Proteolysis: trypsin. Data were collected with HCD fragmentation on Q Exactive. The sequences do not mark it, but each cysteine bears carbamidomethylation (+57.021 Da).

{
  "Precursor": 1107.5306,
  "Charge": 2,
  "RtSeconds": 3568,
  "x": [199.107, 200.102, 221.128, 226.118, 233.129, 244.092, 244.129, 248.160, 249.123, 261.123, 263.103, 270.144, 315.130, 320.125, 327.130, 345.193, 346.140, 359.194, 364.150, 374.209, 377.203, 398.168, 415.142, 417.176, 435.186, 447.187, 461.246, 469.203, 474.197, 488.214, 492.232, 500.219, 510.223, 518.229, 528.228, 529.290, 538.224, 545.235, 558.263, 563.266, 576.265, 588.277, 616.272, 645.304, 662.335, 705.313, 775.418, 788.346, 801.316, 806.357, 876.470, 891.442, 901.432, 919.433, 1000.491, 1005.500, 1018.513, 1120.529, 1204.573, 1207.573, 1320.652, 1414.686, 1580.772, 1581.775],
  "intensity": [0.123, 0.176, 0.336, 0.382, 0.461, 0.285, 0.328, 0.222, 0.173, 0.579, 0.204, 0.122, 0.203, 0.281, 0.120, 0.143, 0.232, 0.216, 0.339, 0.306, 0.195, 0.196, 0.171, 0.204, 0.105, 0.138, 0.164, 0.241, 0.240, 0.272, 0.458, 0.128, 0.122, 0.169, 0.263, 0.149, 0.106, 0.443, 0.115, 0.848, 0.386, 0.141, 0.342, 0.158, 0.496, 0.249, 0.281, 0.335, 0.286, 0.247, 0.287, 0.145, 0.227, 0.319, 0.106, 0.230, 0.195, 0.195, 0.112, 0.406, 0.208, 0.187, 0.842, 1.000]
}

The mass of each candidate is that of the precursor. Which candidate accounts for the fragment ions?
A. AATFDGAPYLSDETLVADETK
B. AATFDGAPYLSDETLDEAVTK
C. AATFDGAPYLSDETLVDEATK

Answer: A, AATFDGAPYLSDETLVADETK. b and y ion matches: 13 for A, 10 for B and 11 for C.

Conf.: near certain
Annotation:
226.12: b3-18
244.09: int(DGA)
244.13: b3
248.16: y2
320.13: int(FDG)
346.14: int(TFD-18)
359.19: y3-18
364.15: int(TFD)
374.21: int(PYL)
377.20: y3
435.19: int(ATFD)
488.21: b5-18
492.23: y4
545.24: b6-18
563.27: y5
576.27: int(PYLSD)
616.27: b7-18
645.30: y6-17
662.34: y6
705.31: int(PYLSDE)
775.42: y7
876.47: y8
1005.50: y9
1120.53: y10
1207.57: y11
1320.65: y12
1580.77: y14
1581.78: y14 13C